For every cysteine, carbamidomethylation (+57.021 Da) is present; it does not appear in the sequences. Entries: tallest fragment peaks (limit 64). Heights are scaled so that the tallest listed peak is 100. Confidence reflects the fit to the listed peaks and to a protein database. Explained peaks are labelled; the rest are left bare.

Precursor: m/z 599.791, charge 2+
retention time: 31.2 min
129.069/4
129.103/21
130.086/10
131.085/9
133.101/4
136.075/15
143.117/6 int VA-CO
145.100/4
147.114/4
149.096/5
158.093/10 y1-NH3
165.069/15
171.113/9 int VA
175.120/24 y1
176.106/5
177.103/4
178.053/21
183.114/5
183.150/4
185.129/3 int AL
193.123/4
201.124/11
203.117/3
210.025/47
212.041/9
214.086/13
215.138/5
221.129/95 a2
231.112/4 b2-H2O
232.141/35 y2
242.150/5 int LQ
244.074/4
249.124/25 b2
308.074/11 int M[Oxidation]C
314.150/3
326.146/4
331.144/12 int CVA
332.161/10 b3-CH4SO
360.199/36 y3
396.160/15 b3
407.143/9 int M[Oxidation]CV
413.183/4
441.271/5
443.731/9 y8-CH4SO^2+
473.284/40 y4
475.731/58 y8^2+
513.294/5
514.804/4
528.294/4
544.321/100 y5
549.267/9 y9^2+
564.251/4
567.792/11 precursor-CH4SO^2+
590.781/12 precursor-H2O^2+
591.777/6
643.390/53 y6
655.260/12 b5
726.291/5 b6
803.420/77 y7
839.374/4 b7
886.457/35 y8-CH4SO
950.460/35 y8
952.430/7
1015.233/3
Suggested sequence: TFM[Oxidation]CVALQGR (prob. 0.99)
Mods: oxidation on M3 | Theoretical neutral mass: 1197.5634 Da | Backbone bonds with an ion: 9 of 9 | Observed mass: 1197.567 Da

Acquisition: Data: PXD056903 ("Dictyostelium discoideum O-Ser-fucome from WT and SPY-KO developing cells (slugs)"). The sample derives from Dictyostelium discoideum. Experimental condition: strain: AX3; genotype: wild type; treatment: immunoprecipitation with anti-O-Ser-fucose antibody; extract: anti-FOS immunoprecipitate. Peptides were generated by digestion with trypsin. Measured on Q Exactive Plus (HCD).